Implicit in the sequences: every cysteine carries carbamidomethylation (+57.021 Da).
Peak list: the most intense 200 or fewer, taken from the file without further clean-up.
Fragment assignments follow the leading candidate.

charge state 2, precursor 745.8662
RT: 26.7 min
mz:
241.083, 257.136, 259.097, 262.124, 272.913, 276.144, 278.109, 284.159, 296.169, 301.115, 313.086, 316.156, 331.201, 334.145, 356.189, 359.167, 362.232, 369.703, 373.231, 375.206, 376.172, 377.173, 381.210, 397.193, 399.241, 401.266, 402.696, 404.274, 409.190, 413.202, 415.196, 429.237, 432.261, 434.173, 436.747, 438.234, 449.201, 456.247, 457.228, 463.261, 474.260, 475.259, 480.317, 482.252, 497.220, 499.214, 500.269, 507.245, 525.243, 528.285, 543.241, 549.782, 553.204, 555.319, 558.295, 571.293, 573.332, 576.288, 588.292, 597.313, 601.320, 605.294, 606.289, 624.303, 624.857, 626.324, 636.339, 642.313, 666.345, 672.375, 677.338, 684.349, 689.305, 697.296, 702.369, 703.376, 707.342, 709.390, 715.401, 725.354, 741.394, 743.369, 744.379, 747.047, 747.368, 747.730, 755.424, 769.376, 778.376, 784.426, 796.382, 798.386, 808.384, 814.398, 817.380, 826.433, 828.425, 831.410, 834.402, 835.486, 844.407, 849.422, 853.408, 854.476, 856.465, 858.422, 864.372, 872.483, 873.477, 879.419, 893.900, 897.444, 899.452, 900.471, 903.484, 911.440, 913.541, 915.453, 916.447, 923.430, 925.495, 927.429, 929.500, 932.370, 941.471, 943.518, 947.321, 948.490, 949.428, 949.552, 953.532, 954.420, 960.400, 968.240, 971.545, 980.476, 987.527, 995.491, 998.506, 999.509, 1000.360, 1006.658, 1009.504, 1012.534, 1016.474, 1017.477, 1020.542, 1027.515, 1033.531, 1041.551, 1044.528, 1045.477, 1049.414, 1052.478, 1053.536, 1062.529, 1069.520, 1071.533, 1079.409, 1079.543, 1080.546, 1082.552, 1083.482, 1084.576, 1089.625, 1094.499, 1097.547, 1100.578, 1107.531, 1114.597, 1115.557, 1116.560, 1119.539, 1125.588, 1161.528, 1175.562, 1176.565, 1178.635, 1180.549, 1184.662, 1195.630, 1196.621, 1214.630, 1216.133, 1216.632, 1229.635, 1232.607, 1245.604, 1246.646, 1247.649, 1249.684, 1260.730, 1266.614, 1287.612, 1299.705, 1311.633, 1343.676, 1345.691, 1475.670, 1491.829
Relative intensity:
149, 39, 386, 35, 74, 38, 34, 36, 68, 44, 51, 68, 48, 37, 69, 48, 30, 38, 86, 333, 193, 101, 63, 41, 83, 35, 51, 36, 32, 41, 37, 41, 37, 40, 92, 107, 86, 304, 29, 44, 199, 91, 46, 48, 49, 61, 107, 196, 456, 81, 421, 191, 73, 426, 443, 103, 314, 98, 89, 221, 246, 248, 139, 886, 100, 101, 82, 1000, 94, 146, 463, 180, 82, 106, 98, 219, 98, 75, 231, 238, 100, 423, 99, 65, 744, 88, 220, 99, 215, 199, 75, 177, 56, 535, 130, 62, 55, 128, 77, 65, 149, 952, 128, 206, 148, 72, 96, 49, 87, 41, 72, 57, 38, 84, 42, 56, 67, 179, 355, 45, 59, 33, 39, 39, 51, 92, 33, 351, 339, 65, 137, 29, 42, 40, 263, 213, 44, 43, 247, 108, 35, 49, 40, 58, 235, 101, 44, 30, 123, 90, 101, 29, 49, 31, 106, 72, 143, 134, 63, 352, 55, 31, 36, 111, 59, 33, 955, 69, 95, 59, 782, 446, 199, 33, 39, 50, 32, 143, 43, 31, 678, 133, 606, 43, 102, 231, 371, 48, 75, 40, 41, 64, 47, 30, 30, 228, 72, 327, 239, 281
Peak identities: 376.172 y3 | 576.288 y5 | 677.338 y6 | 849.422 y8 | 948.490 y9 | 543.241 b6 | 642.313 b7 | 743.369 b8 | 814.398 b9 | 915.453 b10 | 1115.557 b12 | 1214.630 b13 | 1343.676 b14 | 259.097 y2-H2O | 457.228 y4-H2O | 831.410 y8-H2O | 1229.635 y12-H2O | 624.303 b7-H2O | 725.354 b8-H2O | 796.382 b9-H2O | 897.444 b10-H2O | 1097.547 b12-H2O | 429.237 TVVE internal | 500.269 PTTVT internal | 377.173 y3 13C | 744.379 b8 13C | 1116.560 b12 13C
Potential peptides: {"GDAPTTVTATTVVEE": "almost certain"}
PTMs: none; Formula: C62H103N15O27; Intensity explained: 33%; Cleavages seen: 8 of 14; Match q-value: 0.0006; From protein: non-specific serine/threonine protein kinase (AM587_10005270, W2GJQ0); Protein positions: 22-36; Precursor neutral mass: 1489.718 Da; Specificity: one end was not made by the enzyme; Stretches of unproven order: G1-T6, T11-V12

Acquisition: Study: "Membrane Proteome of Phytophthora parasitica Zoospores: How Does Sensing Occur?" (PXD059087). The sample was sourced from Phytophthora nicotianae. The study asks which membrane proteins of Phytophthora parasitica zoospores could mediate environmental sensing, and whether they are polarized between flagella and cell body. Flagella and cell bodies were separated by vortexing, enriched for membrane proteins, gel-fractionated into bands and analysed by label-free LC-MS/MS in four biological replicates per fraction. Conditions of this sample: material: zoospore flagella membrane fraction; time: zoospore stage; medium: V8 liquid medium, then 2% water agar for 7 days, zoospores released in water; extract: membrane-enriched (Mem-PER), SDS-PAGE gel band in-gel tryptic digest. Protein digestion was performed with trypsin. Instrument for these spectra: timsTOF Pro.